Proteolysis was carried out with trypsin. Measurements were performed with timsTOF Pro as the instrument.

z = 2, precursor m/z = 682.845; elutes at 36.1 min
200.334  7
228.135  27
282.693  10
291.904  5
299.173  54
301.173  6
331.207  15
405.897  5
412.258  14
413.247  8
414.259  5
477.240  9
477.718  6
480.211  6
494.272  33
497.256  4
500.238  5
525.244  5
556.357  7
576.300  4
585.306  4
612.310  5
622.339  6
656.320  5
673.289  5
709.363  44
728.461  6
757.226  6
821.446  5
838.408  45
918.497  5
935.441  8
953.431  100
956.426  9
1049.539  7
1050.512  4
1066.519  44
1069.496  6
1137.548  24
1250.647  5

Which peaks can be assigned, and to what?
331.207 is y(3) | 494.272 is y(4) | 622.339 is y(5) | 709.363 is y(6) | 838.408 is y(7) | 953.431 is y(8) | 1066.519 is y(9) | 1137.548 is y(10) | 1250.647 is y(11) | 228.135 is b(2) | 299.173 is b(3) | 412.258 is b(4) | 656.320 is b(6) | 477.240 is y(4)-NH3 | 525.244 is y(9)-NH3(2+)

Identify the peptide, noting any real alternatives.
(carb)-ALALDESQYGVR
Estimated confidence: strong
Could also be: none close

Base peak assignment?
The identity of the m/z 953.431 peak is y(8): the last 8 residues (DESQYGVR), charge 1+.

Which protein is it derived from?
Branched-chain-amino-acid aminotransferase, mitochondrial (JEQ12_005522, A0A836A2I9), residues 167 to 178 (other genes whose proteins hold it: 1).

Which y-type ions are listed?
y3, y4, y5, y6, y7, y8, y9, y10 and y11.

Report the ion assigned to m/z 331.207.
m/z 331.207 is identified as y(3), representing the last 3 residues (GVR), charge 1+.